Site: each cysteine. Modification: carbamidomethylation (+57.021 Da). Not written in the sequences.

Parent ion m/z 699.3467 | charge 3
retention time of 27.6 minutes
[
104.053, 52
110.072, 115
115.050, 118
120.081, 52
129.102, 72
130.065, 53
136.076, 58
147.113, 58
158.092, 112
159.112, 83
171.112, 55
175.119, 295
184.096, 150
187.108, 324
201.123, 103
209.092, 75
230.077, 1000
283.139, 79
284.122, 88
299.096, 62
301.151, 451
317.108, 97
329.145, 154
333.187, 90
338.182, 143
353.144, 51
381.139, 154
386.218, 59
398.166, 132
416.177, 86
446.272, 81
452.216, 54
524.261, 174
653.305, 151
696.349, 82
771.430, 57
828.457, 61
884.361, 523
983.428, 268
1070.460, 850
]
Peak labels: 175.119 = y1+, 333.187 = y3+, 446.272 = y4+, 771.430 = y6+, 386.218 = y6++, 828.457 = y7+, 696.349 = b6+, 158.092 = a2+, 104.053 = imm(M), 110.072 = imm(H)
Potential peptides:
1) GQM[Oxidation]LHIPTMENGPK[Succinyl]LASR (confidence 85%)
Mods: oxidation on M3 and succinylation on K14 | Theoretical neutral mass: 2095.0190 Da | Share of listed intensity explained: 15% | Bond coverage: 6 of 17 | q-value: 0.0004 | Species: Mus musculus | Measured neutral mass: 2095.018 Da | Residues the ladder does not order: G1-I6, P7-N11, P13-K14, A16-S17

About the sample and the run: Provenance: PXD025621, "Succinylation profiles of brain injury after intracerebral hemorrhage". Sample species: Mus musculus. The sample: strain: C57BL/6; material: brain tissue; treatment: sham (saline injection); time: 3 days after surgery; extract: succinyllysine-enriched peptides. Protease used: trypsin. MS instrument: Q Exactive HF | fragmentation: HCD.